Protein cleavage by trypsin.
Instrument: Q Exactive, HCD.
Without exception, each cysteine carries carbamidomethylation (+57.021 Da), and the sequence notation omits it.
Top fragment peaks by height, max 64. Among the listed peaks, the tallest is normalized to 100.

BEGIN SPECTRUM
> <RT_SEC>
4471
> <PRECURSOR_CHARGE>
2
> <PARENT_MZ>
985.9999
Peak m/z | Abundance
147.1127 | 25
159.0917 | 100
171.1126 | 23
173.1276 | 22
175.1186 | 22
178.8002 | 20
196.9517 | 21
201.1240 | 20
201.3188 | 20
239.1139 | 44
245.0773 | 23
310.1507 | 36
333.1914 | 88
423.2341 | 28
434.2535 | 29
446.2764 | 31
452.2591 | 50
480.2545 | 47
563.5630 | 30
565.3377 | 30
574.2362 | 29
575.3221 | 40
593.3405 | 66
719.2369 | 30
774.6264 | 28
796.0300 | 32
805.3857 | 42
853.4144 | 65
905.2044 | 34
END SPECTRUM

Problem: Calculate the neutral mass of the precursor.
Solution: Using (m/z − 1.00728) × 2, the mass is 1969.985 Da.

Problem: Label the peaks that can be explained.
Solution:
159.09 → immonium W
333.19 → y2+
593.34 → b6+
853.41 → b8+
452.26 → a5+
480.25 → b5+
239.11 → int TH
575.32 → y4+
310.15 → int ATH
446.28 → y3+
423.23 → int ATHL
147.11 → y1+
245.08 → int DE
171.11 → b2+
173.13 → int VT-CO
201.12 → int VT

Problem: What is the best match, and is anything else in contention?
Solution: AVATHLMELVTDDELWK
ID confidence: near certain

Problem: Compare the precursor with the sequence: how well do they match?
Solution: Theoretical m/z 985.9982; mass error +1.7 ppm.

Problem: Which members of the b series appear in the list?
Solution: b2, b5, b6 and b8.